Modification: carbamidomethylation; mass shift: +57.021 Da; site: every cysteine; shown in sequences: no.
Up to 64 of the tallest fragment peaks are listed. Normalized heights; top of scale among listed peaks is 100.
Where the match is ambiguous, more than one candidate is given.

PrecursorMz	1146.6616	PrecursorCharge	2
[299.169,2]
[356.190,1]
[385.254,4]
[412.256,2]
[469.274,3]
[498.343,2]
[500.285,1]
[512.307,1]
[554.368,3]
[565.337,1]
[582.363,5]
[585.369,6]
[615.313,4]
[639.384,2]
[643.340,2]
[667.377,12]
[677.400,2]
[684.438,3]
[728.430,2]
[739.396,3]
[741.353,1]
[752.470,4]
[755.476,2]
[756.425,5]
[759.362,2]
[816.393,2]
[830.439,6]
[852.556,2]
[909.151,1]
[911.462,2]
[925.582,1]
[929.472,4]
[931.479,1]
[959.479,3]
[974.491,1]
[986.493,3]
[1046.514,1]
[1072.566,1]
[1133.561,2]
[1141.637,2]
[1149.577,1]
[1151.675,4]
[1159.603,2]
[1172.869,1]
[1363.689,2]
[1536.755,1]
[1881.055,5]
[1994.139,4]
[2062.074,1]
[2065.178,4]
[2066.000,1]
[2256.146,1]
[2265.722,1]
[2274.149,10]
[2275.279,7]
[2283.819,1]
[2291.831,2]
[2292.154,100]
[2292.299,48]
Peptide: NLAIGIGIQNFPEGLAVSLPLR
Match probability: 0.99
Mods: none | Molecular formula: C105H174N28O29 | Calculated monoisotopic mass: 2291.3002 Da | Error: +3.7 ppm | Bonds covered: 14 of 21 | Observed mass: 2291.309 Da
Labelled peaks: 2292.299 precursor | 585.369 y5 | 582.363 b6 | 1881.055 y18 | 1151.675 y11 | 385.254 y3 | 2065.178 y20 | 752.470 b8 | 1994.139 y19 | 469.274 b5 | 554.368 a6 | 684.438 y6 | 639.384 b7 | 1141.637 b11 | 299.169 b3 | 412.256 b4 | 755.476 y7 | 498.343 y4 | 565.337 b6-NH3 | 925.582 y9

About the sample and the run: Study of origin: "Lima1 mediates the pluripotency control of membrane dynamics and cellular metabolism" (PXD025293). The analysed material came from Mus musculus. Sample conditions: treatment: proximity-dependent biotinylation of Lima1 interactors; extract: anti-biotin antibody enrichment of biotinylated peptides. The peptides result from digestion with trypsin. Run on timsTOF Pro. Fragment m/z values are singly charged equivalents where a charge could be assigned, and as recorded otherwise.